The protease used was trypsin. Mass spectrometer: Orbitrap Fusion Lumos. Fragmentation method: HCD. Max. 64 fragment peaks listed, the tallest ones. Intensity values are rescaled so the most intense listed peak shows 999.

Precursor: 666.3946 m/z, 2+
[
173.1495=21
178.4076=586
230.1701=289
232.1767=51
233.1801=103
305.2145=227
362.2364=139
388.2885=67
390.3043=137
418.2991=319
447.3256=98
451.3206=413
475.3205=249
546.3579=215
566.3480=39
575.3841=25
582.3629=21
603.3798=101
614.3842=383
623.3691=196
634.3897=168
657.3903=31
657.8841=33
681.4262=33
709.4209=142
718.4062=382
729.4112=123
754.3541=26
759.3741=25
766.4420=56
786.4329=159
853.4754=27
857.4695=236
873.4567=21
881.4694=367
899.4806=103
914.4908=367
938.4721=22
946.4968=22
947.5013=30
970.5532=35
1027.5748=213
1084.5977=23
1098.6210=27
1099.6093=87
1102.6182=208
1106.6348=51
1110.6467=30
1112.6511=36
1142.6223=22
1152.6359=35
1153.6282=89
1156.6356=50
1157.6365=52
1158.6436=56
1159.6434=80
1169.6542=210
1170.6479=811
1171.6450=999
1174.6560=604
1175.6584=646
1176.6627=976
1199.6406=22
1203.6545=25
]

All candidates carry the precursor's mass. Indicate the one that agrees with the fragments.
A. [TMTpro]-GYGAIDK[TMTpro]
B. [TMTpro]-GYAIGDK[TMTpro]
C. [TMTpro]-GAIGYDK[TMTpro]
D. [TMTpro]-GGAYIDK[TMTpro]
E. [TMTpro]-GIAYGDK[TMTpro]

[TMTpro]-GIAYGDK[TMTpro], candidate E. How many b and y ions does each candidate match? 6 for A, 8 for B, 10 for C, 6 for D and 12 for E.

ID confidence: very strong
Assigned peaks:
* 305.21 = cleaved tag
* 362.24 = b1
* 447.33 = a2
* 451.32 = y1
* 475.32 = b2
* 546.36 = b3
* 566.35 = y2
* 623.37 = y3
* 657.39 = prec-H2O^2
* 657.88 = prec-NH3^2
* 681.43 = a4
* 709.42 = b4
* 766.44 = b5
* 786.43 = y4
* 853.48 = a6
* 857.47 = y5
* 881.47 = b6
* 970.55 = y6